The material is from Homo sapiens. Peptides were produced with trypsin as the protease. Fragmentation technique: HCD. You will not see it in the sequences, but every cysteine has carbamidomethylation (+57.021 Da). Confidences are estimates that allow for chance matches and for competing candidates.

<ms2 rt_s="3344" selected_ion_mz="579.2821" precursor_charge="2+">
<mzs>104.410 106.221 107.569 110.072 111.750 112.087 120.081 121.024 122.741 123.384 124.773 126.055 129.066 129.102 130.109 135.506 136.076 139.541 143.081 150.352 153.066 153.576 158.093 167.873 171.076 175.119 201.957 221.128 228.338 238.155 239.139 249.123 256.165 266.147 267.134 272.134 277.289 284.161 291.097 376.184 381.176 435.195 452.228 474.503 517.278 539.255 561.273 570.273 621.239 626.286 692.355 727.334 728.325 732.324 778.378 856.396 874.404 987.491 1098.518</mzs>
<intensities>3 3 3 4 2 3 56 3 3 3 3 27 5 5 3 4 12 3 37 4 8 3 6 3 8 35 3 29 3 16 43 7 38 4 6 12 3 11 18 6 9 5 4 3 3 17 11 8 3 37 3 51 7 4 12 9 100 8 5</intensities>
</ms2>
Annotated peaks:
112.087 imm(R-NH3)
120.081 imm(F)
136.076 imm(Y)
143.081 a1+
158.093 y1-NH3+
171.076 b1+
175.119 y1+
221.128 internal-FT-CO
249.123 internal-FT
256.165 a2+
266.147 b2-H2O+
267.134 b2-NH3+
272.134 y2-NH3+
284.161 b2+
435.195 y3-NH3+
452.228 y3+
539.255 y4+
570.273 prec-H2O++
626.286 y5+
727.334 y6+
856.396 y7-H2O+
874.404 y7+
987.491 y8+
Peptide call: (+42.01)-QIFTSSYNR
Conf.: 99%
Modified residues: acetylation on the N-terminus
Chemical formula: C51H76N14O17
Precursor error: -1.4 ppm
Intensity explained: 67%
Bonds covered: 7 of 8
Protein's organism: Homo sapiens
Neutral mass: 1156.550 Da
Stretches of unproven order: Y7-N8